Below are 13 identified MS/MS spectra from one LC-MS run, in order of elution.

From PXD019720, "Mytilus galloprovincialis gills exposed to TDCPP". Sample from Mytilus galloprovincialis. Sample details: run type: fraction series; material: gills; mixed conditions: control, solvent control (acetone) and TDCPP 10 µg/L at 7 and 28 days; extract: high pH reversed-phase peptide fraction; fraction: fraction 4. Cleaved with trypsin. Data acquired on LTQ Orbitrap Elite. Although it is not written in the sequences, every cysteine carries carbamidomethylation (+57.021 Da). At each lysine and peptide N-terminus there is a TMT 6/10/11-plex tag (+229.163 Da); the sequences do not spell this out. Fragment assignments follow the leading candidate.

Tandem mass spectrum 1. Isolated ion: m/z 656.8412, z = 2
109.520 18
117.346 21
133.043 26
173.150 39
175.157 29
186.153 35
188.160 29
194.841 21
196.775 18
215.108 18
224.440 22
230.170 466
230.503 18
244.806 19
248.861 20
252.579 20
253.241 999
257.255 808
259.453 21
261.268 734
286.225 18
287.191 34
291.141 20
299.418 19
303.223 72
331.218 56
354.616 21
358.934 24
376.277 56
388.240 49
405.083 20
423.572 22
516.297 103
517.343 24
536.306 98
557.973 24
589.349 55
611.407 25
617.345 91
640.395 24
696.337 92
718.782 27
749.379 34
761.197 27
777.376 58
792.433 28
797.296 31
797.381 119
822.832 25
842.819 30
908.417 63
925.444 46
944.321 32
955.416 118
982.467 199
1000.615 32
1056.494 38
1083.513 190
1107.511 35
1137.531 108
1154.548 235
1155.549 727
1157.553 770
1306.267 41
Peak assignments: 376.277 is y(1); 536.306 is y(2); 696.337 is y(3); 797.381 is y(4); 925.444 is y(5); 982.467 is y(6); 331.218 is b(1); 388.240 is b(2); 516.297 is b(3); 617.345 is b(4); 777.376 is b(5); 908.417 is y(5)-NH3; 303.223 is a(1); 589.349 is a(4); 749.379 is a(5); 133.043 is imm. C(cam); 230.170 is intact tag
Shortlist:
* TGQTCCK - 99%

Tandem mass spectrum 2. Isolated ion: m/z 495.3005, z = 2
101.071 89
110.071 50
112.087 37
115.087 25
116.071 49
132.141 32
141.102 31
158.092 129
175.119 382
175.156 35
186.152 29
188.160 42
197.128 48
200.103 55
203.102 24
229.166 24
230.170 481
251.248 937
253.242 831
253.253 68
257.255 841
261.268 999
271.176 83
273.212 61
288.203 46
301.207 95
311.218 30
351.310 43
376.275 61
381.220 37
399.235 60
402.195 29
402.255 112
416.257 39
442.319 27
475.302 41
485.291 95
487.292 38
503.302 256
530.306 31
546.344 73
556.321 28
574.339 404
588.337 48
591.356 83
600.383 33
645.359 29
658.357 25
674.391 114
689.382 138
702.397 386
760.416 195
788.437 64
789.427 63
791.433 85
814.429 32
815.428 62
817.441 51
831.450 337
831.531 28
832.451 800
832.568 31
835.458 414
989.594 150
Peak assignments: 175.119 is y(1); 288.203 is y(2); 416.257 is y(3); 301.207 is b(1); 402.255 is b(2); 503.302 is b(3); 574.339 is b(4); 702.397 is b(5); 158.092 is y(1)-NH3; 271.176 is y(2)-NH3; 399.235 is y(3)-NH3; 485.291 is b(3)-H2O; 273.212 is a(1); 475.302 is a(3); 546.344 is a(4); 989.594 is prec; 402.195 is internal-TTAQ; 101.071 is imm. Q; 112.087 is imm. R-NH3; 230.170 is intact tag
Shortlist:
* ATTAQIR - 99%

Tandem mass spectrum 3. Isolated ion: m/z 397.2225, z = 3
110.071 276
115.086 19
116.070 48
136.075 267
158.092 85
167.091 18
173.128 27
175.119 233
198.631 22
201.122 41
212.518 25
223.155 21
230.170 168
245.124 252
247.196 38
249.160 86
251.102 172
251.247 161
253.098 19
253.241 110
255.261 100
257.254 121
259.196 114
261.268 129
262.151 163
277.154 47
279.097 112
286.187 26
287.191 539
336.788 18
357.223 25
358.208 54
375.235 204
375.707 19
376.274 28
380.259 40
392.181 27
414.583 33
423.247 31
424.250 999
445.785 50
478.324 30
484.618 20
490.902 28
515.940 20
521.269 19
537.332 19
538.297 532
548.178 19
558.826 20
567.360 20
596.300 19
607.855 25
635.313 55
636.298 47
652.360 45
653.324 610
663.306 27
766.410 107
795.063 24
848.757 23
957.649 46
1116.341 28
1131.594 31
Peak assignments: 175.119 is y(1); 262.151 is y(2); 375.235 is y(3); 538.297 is y(4); 653.324 is y(5); 766.410 is y(6); 287.191 is b(1); 424.250 is b(2); 537.332 is b(3); 652.360 is b(4); 158.092 is y(1)-NH3; 245.124 is y(2)-NH3; 357.223 is y(3)-H2O; 358.208 is y(3)-NH3; 521.269 is y(4)-NH3; 635.313 is y(5)-H2O; 636.298 is y(5)-NH3; 259.196 is a(1); 173.128 is internal-LS-CO; 201.122 is internal-LS; 249.160 is internal-YL-CO; 251.102 is internal-DY-CO; 277.154 is internal-YL; 279.097 is internal-DY; 392.181 is internal-IDY; 110.071 is imm. H; 136.075 is imm. Y; 230.170 is intact tag
Shortlist:
* GHIDYLSR - 99%

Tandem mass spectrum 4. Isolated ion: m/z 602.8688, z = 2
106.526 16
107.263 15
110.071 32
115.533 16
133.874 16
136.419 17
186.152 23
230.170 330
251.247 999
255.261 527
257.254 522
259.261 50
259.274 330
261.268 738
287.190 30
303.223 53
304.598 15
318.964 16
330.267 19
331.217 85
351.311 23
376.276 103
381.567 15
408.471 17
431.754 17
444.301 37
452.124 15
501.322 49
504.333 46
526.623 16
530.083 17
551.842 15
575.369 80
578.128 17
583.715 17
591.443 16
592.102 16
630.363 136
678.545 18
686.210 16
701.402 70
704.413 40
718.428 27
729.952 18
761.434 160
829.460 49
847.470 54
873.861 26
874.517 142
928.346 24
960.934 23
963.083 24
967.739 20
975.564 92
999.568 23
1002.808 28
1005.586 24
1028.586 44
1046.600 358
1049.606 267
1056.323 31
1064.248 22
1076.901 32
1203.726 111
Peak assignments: 376.276 is y(1); 504.333 is y(2); 575.369 is y(3); 704.413 is y(4); 761.434 is y(5); 874.517 is y(6); 331.217 is b(1); 444.301 is b(2); 501.322 is b(3); 630.363 is b(4); 701.402 is b(5); 829.460 is b(6); 303.223 is a(1); 230.170 is intact tag
Shortlist:
* TLGEAQK - 99%

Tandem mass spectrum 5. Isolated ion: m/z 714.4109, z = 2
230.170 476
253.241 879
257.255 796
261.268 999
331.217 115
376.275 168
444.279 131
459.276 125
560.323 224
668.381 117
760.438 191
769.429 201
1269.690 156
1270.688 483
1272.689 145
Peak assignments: 376.275 is y(1); 668.381 is y(3); 769.429 is y(4); 331.217 is b(1); 459.276 is b(2); 560.323 is b(3); 760.438 is b(5); 230.170 is intact tag
Shortlist:
* TQTVTYEK - 99%

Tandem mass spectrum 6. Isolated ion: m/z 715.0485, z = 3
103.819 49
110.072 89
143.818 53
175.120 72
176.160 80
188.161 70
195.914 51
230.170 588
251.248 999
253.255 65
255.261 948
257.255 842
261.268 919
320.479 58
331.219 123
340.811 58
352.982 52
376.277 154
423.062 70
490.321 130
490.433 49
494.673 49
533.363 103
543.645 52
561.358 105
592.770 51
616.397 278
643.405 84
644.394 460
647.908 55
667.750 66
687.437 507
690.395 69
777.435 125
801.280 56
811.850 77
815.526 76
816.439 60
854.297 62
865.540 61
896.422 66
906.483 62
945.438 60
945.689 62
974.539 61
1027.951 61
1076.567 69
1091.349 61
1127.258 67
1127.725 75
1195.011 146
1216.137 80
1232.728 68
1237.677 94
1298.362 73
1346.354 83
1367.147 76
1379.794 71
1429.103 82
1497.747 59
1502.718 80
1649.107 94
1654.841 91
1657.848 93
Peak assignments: 376.277 is y(1); 490.321 is y(2); 561.358 is y(3); 690.395 is y(4); 777.435 is y(5); 906.483 is y(6); 815.526 is b(3); 1237.677 is b(6); 230.170 is intact tag
Shortlist:
* KVECFDESEANK - 90%

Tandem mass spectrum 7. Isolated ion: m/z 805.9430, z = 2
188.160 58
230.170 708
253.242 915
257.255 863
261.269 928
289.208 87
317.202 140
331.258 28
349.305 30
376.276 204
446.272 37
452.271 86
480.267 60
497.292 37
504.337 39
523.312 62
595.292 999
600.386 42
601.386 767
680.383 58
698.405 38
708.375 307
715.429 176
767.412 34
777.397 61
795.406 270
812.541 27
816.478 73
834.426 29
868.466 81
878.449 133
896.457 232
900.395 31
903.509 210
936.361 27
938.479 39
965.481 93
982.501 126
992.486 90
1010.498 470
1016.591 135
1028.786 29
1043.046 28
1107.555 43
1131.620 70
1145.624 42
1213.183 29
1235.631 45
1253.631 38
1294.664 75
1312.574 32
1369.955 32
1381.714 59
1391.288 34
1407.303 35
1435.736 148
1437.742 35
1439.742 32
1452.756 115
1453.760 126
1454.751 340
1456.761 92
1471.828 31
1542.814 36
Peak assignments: 376.276 is y(1); 504.337 is y(2); 601.386 is y(3); 715.429 is y(4); 816.478 is y(5); 903.509 is y(6); 1016.591 is y(7); 1131.620 is y(8); 317.202 is b(1); 480.267 is b(2); 595.292 is b(3); 708.375 is b(4); 795.406 is b(5); 896.457 is b(6); 1010.498 is b(7); 1107.555 is b(8); 698.405 is y(4)-NH3; 777.397 is b(5)-H2O; 878.449 is b(6)-H2O; 992.486 is b(7)-H2O; 289.208 is a(1); 452.271 is a(2); 680.383 is a(4); 767.412 is a(5); 868.466 is a(6); 982.501 is a(7); 230.170 is intact tag
Shortlist:
* SYDISTNPQK - 99%

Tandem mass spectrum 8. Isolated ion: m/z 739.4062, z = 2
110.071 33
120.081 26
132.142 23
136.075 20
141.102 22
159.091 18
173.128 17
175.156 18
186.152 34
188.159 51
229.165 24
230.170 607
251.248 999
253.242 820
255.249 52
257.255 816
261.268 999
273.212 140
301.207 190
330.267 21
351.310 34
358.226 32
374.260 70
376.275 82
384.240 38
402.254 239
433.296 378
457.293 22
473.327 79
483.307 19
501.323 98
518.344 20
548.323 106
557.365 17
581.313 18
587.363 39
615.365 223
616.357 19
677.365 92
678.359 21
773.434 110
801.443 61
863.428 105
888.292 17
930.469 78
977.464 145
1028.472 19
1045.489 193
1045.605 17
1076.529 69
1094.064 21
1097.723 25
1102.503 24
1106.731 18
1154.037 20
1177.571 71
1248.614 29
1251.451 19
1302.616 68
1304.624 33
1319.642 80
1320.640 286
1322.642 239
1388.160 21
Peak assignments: 376.275 is y(1); 433.296 is y(2); 548.323 is y(3); 677.365 is y(4); 301.207 is b(1); 402.254 is b(2); 501.323 is b(3); 615.365 is b(4); 801.443 is b(5); 384.240 is b(2)-H2O; 483.307 is b(3)-H2O; 273.212 is a(1); 374.260 is a(2); 473.327 is a(3); 159.091 is imm. W; 230.170 is intact tag
Shortlist:
* ATVNWEDGK - 99%

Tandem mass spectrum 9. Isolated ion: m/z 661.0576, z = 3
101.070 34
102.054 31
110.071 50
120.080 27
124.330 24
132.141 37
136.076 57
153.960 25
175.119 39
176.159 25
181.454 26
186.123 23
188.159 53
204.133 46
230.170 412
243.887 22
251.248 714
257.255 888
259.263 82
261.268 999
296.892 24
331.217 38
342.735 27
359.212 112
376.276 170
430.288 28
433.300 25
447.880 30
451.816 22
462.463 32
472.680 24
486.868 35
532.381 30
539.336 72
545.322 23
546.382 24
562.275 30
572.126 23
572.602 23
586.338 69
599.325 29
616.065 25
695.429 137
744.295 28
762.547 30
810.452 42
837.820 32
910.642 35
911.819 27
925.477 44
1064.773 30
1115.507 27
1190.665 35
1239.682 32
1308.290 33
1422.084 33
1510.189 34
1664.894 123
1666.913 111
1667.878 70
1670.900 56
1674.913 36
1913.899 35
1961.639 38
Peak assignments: 376.276 is y(1); 539.336 is y(2); 695.429 is y(4); 810.452 is y(5); 925.477 is y(6); 359.212 is b(1); 586.338 is b(3); 331.217 is a(1); 430.288 is a(2); 101.070 is imm. Q; 102.054 is imm. E; 136.076 is imm. Y; 230.170 is intact tag
Shortlist:
* EVQLKDDGVYK - 90%

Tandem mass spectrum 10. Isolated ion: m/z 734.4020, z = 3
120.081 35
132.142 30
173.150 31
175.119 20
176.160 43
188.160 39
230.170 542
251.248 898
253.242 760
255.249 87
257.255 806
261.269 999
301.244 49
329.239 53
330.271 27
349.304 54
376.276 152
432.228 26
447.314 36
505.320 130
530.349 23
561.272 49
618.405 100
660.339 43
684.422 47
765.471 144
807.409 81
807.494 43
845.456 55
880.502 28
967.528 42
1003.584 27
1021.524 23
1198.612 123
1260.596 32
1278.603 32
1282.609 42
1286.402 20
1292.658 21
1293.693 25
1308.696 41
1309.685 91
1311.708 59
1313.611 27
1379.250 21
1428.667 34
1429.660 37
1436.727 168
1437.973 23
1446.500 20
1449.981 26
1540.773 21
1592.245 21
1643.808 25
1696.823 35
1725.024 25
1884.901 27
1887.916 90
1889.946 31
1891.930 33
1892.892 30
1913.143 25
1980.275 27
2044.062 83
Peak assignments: 376.276 is y(1); 505.320 is y(2); 618.405 is y(3); 765.471 is y(4); 880.502 is y(5); 967.528 is y(6); 1198.612 is y(9); 1428.667 is y(11); 329.239 is b(1); 1003.584 is b(5); 1436.727 is b(10); 301.244 is a(1); 120.081 is imm. F; 230.170 is intact tag; 1429.660 is y(11) isotope
Shortlist:
* VSKDDSGSSDFIEK - 99%
Likely interfering peptide: SDEVFVNAK [z=2] - 432.228 is b(2); 447.314 is y(2); 561.272 is b(3); 660.339 is b(4); 807.409 is b(5); 807.494 is y(5)

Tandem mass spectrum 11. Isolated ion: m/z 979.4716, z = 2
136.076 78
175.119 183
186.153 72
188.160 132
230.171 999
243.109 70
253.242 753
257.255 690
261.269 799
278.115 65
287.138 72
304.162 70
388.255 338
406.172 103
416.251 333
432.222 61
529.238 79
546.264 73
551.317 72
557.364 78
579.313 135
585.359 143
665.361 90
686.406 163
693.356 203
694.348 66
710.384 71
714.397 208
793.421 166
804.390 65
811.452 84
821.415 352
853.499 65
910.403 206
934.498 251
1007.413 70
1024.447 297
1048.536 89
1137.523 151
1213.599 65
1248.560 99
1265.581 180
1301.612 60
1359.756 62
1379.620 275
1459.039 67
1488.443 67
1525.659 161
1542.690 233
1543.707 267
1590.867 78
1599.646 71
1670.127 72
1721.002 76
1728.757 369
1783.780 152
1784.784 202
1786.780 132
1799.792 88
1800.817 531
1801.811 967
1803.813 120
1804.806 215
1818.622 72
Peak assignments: 175.119 is y(1); 304.162 is y(2); 432.222 is y(3); 546.264 is y(4); 910.403 is y(7); 1024.447 is y(8); 1137.523 is y(9); 1265.581 is y(10); 1379.620 is y(11); 1542.690 is y(12); 416.251 is b(1); 579.313 is b(2); 693.356 is b(3); 821.415 is b(4); 934.498 is b(5); 1048.536 is b(6); 287.138 is y(2)-NH3; 529.238 is y(4)-NH3; 1007.413 is y(8)-NH3; 1248.560 is y(10)-NH3; 1525.659 is y(12)-NH3; 804.390 is b(4)-NH3; 388.255 is a(1); 551.317 is a(2); 665.361 is a(3); 793.421 is a(4); 406.172 is internal-YNQ; 136.076 is imm. Y; 230.171 is intact tag; 1543.707 is y(12) isotope
Shortlist:
* WYNQINSYNNQER - 99%

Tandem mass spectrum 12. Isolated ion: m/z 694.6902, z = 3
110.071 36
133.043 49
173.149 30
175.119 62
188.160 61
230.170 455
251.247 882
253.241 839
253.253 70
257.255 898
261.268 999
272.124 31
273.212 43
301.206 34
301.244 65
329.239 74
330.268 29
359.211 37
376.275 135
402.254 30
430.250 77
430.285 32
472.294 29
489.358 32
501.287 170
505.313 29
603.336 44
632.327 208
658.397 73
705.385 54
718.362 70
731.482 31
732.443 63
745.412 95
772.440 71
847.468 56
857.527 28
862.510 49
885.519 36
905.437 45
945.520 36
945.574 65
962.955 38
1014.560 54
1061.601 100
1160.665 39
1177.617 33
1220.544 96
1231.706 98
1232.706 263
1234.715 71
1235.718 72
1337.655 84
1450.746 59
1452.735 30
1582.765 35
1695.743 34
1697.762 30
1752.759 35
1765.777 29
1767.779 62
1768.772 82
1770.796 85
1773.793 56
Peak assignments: 175.119 is y(1); 862.510 is y(5); 1177.617 is y(8); 1337.655 is y(9); 1450.746 is y(10); 301.206 is b(1); 430.250 is b(2); 501.287 is b(3); 632.327 is b(4); 745.412 is b(5); 905.437 is b(6); 1220.544 is b(9); 273.212 is a(1); 402.254 is a(2); 133.043 is imm. C(cam); 230.170 is intact tag
Shortlist:
* AEAMLCEADKIGCR - 90%

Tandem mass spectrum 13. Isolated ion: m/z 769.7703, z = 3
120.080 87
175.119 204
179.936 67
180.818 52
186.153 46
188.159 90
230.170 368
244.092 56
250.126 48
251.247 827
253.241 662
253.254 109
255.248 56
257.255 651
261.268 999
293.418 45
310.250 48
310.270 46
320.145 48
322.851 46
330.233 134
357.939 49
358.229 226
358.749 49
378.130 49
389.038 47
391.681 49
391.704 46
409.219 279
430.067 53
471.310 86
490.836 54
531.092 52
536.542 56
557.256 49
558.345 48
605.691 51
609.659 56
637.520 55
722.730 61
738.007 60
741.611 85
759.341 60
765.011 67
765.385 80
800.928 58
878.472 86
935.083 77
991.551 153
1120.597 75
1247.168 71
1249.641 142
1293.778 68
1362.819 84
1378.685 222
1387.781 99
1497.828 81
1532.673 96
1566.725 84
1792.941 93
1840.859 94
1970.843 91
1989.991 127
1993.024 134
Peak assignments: 175.119 is y(1); 409.219 is y(3); 765.385 is y(6); 878.472 is y(7); 991.551 is y(8); 1120.597 is y(9); 1249.641 is y(10); 1378.685 is y(11); 358.229 is b(1); 471.310 is b(2); 330.233 is a(1); 120.080 is imm. F; 230.170 is intact tag
Shortlist:
* QLTKEEELLLQDFSR - 99%